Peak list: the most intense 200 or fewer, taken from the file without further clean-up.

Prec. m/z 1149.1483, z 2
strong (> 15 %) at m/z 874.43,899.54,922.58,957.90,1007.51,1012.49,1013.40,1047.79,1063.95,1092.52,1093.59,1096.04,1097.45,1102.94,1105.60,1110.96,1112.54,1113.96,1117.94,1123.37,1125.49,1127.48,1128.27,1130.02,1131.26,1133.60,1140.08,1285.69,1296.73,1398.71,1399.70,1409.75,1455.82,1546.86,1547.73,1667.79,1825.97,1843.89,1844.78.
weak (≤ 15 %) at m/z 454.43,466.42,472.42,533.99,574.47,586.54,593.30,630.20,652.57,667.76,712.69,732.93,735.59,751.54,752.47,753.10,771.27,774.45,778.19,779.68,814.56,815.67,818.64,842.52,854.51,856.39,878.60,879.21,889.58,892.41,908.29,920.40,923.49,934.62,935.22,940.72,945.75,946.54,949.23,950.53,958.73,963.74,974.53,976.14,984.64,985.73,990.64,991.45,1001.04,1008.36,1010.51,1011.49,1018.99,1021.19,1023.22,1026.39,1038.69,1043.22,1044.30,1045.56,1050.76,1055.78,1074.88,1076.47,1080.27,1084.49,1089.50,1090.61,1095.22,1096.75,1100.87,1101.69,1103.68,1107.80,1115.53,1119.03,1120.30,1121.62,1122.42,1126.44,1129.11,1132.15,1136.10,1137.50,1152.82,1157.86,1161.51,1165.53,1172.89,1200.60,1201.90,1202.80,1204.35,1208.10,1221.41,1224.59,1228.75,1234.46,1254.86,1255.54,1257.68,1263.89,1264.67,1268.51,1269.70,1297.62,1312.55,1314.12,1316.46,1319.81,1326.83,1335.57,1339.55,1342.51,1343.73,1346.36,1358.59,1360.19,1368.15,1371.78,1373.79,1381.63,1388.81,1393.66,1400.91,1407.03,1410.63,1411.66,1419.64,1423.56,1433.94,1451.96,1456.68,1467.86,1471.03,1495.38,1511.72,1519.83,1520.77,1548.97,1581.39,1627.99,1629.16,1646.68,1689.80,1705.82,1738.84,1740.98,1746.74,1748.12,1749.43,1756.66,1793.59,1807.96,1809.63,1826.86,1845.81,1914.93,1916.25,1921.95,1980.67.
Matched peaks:
y(6) 630.20
y(8) 842.52
y(9) 899.54
y(10) 1012.49
y(11) 1125.49
y(14) 1409.75
y(15) 1546.86
y(18) 1843.89
y(18)²⁺ 922.58
y(19) 1914.93
y(19)²⁺ 957.90
y(20)²⁺ 1007.51
b(8) 751.54
b(13) 1285.69
b(14) 1398.71
b(15) 1455.82
b(17) 1667.79
b(18) 1738.84
b(19) 1825.97
b(19)-H2O 1807.96
precursor-H2O²⁺ 1140.08
y(11) 13C 1126.44
b(14) 13C 1399.70
y(14) 13C 1410.63
b(15) 13C 1456.68
y(15) 13C 1547.73
b(19) 13C 1826.86
y(18) 13C 1844.78
Call: GILVAPTVHGNLLIGPDASPVEK
Assignment confidence: confident, 99%
Modifications: none
Theoretical neutral mass: 2296.2791 Da
Cleavages seen: 12 of 22
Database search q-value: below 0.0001
Observed mass: 2296.282 Da
Order not shown by the fragments: G1-L3, P6-V8, G10-L12, P16-D17, P20-K23

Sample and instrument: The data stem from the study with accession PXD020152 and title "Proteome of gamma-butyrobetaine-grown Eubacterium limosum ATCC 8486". In terms of species, the sample is from Eubacterium limosum. Enzyme used for proteolysis: trypsin. The experiment used Orbitrap Fusion as its mass spectrometer. Low-resolution MS/MS; allow 0.5 m/z on fragment masses.